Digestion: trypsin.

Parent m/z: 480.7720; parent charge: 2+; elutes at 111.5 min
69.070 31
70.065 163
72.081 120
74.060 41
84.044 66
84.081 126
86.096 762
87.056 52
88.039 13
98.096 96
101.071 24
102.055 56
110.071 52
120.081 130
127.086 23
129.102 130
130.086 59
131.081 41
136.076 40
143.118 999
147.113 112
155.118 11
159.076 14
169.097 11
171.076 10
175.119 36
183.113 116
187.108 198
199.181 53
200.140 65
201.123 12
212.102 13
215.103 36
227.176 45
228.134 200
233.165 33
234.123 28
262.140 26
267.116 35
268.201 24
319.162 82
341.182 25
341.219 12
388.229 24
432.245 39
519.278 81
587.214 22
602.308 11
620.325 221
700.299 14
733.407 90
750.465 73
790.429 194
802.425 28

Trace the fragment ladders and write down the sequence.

The precursor appears at m/z 480.7720 with charge 2+; its neutral mass is 959.529 Da.

y ions read from the C-terminal end; the starting point is water plus a proton (19.018):
y1 147.113: +128.095 = K
y2 262.140: +115.027 = D
y3 319.162: +57.022 = G
y4 432.245: +113.083 = L/I
y5 519.278: +87.033 = S
y6 620.325: +101.047 = T
y7 733.407: +113.082 = L/I
y8 790.429: +57.022 = G
Remaining mass between the last y ion and MH+: 170.11 = L/I with the terminal +57.02

From a start of one proton (1.007), the b ions read from the N-terminal end:
b2 228.134: +227.127 = maybe A + R, or L/I + N, or Q + V; order not shown
b3 341.219: +113.085 = L/I

With a calculated mass of 959.529 Da, (+57.02)-LGITSLGDK is the matched peptide. The masses do not tell L from I, so that choice is not read from the ladders.

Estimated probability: 85%
Marked peaks: 74.060 immonium T | 84.081 immonium K-NH3 | 86.096 immonium L/I | 88.039 immonium D | 129.102 y1-H2O | 130.086 y1-NH3 | 143.118 a1 | 147.113 y1 | 183.113 int(SL-H2O) | 200.140 a2 | 201.123 int(SL) | 228.134 b2 | 262.140 y2 | 319.162 y3 | 341.219 b3 | 432.245 y4 | 519.278 y5 | 620.325 y6 | 733.407 y7 | 790.429 y8